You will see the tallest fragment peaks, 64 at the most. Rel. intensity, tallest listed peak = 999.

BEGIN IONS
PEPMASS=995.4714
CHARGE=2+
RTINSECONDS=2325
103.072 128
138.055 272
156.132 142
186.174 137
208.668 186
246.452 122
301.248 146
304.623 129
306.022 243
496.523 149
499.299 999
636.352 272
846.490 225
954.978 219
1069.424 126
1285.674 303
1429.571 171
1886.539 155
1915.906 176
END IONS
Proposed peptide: QWM[+15.9949]ENPNNNPIHPNLR (prob. 90%)
Modifications: oxidation on M3; Molecular formula: C85H128N28O26S; Theoretical neutral mass: 1988.9275 Da; Error: +0.4 ppm; Intensity explained: 42%; Bond coverage: 4 of 15; Organism: Homo sapiens; Neutral mass: 1988.928 Da; Order not fixed by the main ion series: Q1-N5, P6-N9, P10-I11, P13-R16
Fragment ions: y4 at 499.299; y5 at 636.352; y7 at 846.490; y11 at 1285.674

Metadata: Organism(s): Homo sapiens. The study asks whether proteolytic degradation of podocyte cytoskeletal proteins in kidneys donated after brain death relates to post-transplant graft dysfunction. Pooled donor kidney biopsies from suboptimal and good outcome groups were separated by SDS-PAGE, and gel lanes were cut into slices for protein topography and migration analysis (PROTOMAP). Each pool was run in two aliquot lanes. Experimental condition: run type: fraction series; material: kidney cortex biopsy, pooled; fraction: gel slice 06. Digestion was done with trypsin. The measurements were made on Q Exactive HF.